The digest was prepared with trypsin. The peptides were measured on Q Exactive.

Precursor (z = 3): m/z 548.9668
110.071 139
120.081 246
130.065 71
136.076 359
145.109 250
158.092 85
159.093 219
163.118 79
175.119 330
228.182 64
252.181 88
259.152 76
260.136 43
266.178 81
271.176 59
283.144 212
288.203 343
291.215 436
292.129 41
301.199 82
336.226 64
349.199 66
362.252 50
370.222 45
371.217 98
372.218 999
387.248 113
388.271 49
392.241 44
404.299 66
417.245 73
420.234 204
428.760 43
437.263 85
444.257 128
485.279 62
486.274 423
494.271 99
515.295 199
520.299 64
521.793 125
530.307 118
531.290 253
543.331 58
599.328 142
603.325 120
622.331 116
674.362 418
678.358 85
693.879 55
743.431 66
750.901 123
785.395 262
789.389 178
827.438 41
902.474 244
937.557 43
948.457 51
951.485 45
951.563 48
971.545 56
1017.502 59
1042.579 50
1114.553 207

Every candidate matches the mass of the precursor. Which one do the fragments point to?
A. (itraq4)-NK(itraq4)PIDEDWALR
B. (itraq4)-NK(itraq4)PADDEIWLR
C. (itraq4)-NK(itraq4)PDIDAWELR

Choice C, (itraq4)-NK(itraq4)PDIDAWELR. Ion matches (b and y): 9 for A, 7 for B and 19 for C.

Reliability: confident
Interpreted peaks: 145.109 = cleaved tag | 158.092 = y1-NH3 | 159.093 = Imm-W | 175.119 = y1 | 259.152 = b1 | 266.178 = b2++ | 271.176 = y2-NH3 | 288.203 = y2 | 372.218 = b4++ | 417.245 = y3 | 428.760 = b5++ | 486.274 = b6++ | 521.793 = b7++ | 603.325 = y4 | 674.362 = y5 | 693.879 = y10++ | 743.431 = b4 | 789.389 = y6 | 902.474 = y7 | 971.545 = b6 | 1017.502 = y8 | 1042.579 = b7 | 1114.553 = y9